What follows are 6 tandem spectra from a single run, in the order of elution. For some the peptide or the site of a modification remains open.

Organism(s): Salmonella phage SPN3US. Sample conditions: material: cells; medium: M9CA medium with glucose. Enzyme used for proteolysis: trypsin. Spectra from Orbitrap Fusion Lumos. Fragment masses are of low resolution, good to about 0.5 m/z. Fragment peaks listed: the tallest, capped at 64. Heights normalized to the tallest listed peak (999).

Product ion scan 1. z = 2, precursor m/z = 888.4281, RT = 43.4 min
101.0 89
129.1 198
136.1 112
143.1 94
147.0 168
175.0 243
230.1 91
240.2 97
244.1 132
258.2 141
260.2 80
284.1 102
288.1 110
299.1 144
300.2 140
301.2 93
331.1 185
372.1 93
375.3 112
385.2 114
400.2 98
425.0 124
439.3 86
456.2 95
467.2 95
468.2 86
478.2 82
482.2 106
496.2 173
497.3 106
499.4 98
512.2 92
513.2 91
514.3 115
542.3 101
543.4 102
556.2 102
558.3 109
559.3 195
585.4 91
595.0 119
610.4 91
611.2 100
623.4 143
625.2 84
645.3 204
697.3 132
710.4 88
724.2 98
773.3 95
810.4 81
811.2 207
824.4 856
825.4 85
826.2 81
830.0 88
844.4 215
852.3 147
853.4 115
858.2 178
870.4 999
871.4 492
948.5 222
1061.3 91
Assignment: VAQTLDSIHGGEEYQ(deam)K
Confidence: 0.98
Modifications: deamidation on Q15 | Chemical formula: C76H118N20O29 | Precursor mass error: +2.4 ppm | Bonds covered: 7 of 15 | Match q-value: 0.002
Annotated peaks:
129.1  y1-H2O
136.1  Imm-Y
143.1  a2
147.0  y1
299.1  b3
372.1  a4
400.2  b4
439.3  y3
496.2  b5-NH3
610.4  b6-H2O
611.2  b6-NH3
697.3  y5
810.4  b8-H2O
811.2  y7
948.5  y8 or b9-NH3
1061.3  y9

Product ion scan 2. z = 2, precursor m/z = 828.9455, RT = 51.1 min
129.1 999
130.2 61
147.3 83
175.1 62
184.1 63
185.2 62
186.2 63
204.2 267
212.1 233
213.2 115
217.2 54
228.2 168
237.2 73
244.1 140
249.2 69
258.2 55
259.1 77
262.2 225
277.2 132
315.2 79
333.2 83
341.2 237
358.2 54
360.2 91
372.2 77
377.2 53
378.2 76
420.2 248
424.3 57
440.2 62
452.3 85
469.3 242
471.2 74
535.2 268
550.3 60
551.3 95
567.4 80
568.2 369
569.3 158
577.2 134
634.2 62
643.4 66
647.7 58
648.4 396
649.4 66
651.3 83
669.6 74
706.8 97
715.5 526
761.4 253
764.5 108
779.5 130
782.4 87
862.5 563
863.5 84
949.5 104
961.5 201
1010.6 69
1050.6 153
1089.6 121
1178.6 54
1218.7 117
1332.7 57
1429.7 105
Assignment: VKPNQ(deam)QVTIIDSEGK
Confidence: 0.55
Also possible: VKPN(deam)QQVTIIDSEGK (prob. 0.40)
The doubt is over which residue is modified.
Annotated peaks for the first candidate:
129.1  y1-H2O
147.3  y1
186.2  y2-H2O
204.2  y2
228.2  b2
315.2  y3-H2O
333.2  y3
372.2  y7-H2O^2+
420.2  y4
535.2  y5
550.3  b5-H2O
551.3  b5-NH3
568.2  b5
569.3  b5 13C
648.4  y6
649.4  y6 13C
715.5  y13^2+
761.4  y7
779.5  y14^2+
862.5  y8
863.5  y8 13C
961.5  y9
1089.6  y10
1218.7  y11
1332.7  y12
1429.7  y13

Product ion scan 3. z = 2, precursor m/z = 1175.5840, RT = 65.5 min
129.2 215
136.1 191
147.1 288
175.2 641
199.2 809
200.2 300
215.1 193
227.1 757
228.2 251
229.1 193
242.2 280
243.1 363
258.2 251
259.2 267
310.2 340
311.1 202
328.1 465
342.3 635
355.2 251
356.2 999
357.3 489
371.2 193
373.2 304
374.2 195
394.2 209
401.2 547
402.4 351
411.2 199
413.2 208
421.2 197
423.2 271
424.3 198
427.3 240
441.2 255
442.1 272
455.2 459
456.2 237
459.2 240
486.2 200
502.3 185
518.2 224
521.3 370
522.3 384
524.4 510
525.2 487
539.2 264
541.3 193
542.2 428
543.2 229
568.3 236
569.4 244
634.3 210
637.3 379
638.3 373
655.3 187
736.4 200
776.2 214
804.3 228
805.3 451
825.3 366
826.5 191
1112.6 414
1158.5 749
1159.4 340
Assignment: ILEVLQ(deam)EPDNHHVSAEDLYK
Confidence: 0.50
Also possible: ILEVLQEPDN(deam)HHVSAEDLYK (prob. 0.05)
The doubt is over which residue is modified.
Annotated peaks for the first candidate:
136.1  Imm-Y
147.1  y1
199.2  a2
227.1  b2
310.2  y2
328.1  a3
356.2  b3
423.2  y3
427.3  a4
455.2  b4
568.3  b5
825.3  y7
826.5  b7

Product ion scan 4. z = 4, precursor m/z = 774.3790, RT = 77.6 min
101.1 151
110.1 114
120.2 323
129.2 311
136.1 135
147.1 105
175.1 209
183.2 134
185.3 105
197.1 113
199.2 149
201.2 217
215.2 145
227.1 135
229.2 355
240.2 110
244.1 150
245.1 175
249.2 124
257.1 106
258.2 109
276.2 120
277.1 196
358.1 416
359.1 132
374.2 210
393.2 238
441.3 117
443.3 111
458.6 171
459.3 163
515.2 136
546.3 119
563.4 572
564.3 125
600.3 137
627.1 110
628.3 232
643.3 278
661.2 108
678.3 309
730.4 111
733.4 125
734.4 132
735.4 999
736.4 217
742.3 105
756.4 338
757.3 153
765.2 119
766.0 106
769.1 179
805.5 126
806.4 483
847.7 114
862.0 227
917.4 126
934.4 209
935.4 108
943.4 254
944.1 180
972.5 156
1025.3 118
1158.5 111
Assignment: IDEITTDVDKTPHAWYFQQAGN(deam)GIFAR
Confidence: 0.95
Modifications: deamidation on N22 | Chemical formula: C140H204N36O44 | Precursor mass error: +1.2 ppm | Bonds covered: 13 of 26 | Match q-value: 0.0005
Annotated peaks:
110.1  Imm-H
120.2  Imm-F
136.1  Imm-Y
175.1  y1
197.1  y3^2+
201.2  a2
229.2  b2
358.1  b3
359.1  b3 13C
393.2  y3
443.3  a4
546.3  y5-NH3
563.4  y5
564.3  y5 13C
678.3  y6
733.4  b13^2+
735.4  y7
736.4  y7 13C
769.1  b14^2+
806.4  y8
862.0  b15^2+
917.4  y9-NH3
934.4  y9
935.4  y9 13C
943.4  b16^2+

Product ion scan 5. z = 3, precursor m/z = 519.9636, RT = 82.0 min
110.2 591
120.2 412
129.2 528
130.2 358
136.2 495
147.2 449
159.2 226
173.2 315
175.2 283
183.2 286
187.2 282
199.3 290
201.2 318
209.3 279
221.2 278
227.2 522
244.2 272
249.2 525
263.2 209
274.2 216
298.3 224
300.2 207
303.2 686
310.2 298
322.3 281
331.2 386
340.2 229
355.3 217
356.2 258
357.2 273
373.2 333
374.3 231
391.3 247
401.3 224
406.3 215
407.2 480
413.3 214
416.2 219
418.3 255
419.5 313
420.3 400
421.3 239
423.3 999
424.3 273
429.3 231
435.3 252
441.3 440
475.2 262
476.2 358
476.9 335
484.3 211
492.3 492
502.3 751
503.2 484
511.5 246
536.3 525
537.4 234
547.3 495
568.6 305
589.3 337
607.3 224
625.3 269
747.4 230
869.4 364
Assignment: (+26)-VTITIAADSIETAVK
Confidence: 0.85
Modifications: an acetaldehyde adduct on the N-terminus | Precursor mass error: +1.8 ppm | Bonds covered: 9 of 14 | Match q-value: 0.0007
Annotated peaks:
129.2  y1-H2O
147.2  y1
159.2  y3^2+
199.3  a2
227.2  b2
274.2  y5^2+
300.2  y3-NH3
322.3  b3-H2O
340.2  b3
401.3  y4-NH3
406.3  b8^2+
418.3  y4
441.3  b4
547.3  y5
607.3  b6-H2O
625.3  b6
747.4  y7

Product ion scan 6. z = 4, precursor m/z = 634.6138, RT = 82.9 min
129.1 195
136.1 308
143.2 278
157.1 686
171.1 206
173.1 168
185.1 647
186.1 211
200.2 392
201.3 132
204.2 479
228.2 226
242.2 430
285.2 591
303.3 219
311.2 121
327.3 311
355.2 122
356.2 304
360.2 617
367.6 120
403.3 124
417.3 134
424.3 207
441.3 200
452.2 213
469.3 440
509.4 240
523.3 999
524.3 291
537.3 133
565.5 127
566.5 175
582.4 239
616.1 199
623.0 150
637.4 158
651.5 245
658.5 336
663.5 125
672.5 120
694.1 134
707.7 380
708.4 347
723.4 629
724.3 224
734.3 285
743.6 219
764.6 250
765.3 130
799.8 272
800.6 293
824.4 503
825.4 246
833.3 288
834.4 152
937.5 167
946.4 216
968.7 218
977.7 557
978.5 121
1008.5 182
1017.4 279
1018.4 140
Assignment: IAGINIPDQKH(cam)AVIALTSIYGVGK
Confidence: 0.40
Also possible: IAGINIPDQK(cam)HAVIALTSIYGVGK (prob. 0.35)
The doubt is over which residue is modified.
Annotated peaks for the first candidate:
129.1  y1-H2O
136.1  Imm-Y
157.1  a2
185.1  b2
204.2  y2
242.2  b3
285.2  y3-H2O
303.3  y3
355.2  b4
360.2  y4
441.3  a5
452.2  b5-NH3
469.3  b5
523.3  y5
524.3  y5 13C
582.4  b6
623.0  b11^2+
658.5  b12^2+
707.7  b13^2+
723.4  y7
724.3  y7 13C
743.6  y14^2+
764.6  b14^2+
824.4  y8
825.4  y8 13C
937.5  y9
968.7  y18-H2O^2+
977.7  y18^2+
1008.5  y10